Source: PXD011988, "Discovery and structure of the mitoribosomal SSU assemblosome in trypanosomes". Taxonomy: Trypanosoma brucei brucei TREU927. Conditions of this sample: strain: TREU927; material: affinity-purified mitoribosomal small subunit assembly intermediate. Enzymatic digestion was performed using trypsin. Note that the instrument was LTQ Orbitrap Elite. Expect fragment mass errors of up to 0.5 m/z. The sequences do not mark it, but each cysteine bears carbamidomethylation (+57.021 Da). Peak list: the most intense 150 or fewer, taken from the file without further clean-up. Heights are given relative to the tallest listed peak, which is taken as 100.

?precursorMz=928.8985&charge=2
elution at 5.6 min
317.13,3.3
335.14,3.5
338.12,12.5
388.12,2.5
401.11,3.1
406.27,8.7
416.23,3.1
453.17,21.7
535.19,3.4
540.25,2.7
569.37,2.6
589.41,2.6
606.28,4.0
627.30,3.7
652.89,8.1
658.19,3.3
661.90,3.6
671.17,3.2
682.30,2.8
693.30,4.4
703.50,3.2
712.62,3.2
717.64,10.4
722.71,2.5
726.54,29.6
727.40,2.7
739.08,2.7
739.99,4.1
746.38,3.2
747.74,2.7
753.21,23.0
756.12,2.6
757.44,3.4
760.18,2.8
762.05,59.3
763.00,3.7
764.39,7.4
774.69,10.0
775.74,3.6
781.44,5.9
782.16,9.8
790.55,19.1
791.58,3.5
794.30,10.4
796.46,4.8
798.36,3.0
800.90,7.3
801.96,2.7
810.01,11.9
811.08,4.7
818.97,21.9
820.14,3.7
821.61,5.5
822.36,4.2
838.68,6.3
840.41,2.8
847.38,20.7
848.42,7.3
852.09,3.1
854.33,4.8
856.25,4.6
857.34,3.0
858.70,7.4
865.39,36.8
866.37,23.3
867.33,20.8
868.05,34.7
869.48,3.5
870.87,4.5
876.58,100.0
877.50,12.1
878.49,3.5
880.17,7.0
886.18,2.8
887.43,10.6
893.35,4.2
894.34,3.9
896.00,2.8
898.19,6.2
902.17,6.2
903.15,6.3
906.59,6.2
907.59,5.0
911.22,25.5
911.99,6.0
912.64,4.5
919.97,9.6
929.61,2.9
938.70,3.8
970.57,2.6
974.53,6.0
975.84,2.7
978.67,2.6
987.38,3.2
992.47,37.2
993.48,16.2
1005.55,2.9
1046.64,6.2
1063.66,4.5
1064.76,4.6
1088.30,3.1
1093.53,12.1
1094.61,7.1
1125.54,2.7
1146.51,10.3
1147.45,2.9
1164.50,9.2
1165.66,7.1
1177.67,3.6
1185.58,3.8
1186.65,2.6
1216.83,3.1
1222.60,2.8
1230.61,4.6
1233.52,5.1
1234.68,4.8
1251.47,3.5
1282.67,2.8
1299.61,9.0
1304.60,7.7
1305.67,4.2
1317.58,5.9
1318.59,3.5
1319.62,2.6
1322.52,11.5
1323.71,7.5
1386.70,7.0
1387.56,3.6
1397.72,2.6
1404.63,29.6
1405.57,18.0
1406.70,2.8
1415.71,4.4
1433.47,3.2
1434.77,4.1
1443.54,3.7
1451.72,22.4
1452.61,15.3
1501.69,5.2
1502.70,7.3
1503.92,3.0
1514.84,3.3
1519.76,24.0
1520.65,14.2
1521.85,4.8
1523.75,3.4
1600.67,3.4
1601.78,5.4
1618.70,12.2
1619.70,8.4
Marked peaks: y4-H2O = 317.13, y4 = 335.14, b3 = 338.12, y5 = 406.27, b4 = 453.17, y6 = 535.19, b5 = 540.25, y7 = 606.28, b6 = 627.30, y8 = 693.30, b14++ = 726.54, b7-H2O = 746.38, b15++ = 762.05, b7 = 764.39, b16++ = 790.55, y9 = 794.30, y17++ or b17-H2O++ = 810.01, b17++ = 818.97, b8-H2O = 847.38, b8 = 865.39, b8 iso1 = 866.37, b18++ = 876.58, prec-H2O++ = 919.97, y11-H2O = 974.53, y11 = 992.47, y11 iso1 = 993.48, y12 = 1093.53, y12 iso1 = 1094.61, b11-H2O = 1146.51, b11 = 1164.50, b11 iso1 = 1165.66, y13 = 1230.61, y14-H2O = 1299.61, b13-H2O = 1304.60, y14 = 1317.58, y14 iso1 = 1318.59, b13 = 1322.52, b13 iso1 = 1323.71, y15-H2O = 1386.70, y15-H2O iso1 = 1387.56, y15 = 1404.63, y15 iso1 = 1405.57, b14 = 1451.72, b14 iso1 = 1452.61, y16-H2O = 1501.69, y16 = 1519.76, y16 iso1 = 1520.65, y17-H2O = 1600.67, y17 = 1618.70
Ranked matches: {"THVN[Deamidated]SSHTPTTSAEAGGDS": "98%"}
Elemental formula: C73H113N23O34
Calculated monoisotopic mass: 1855.7820 Da
Bonds covered: 16 of 18
Species: Trypanosoma brucei
Order not shown by the fragments: T1-H2, P9-T10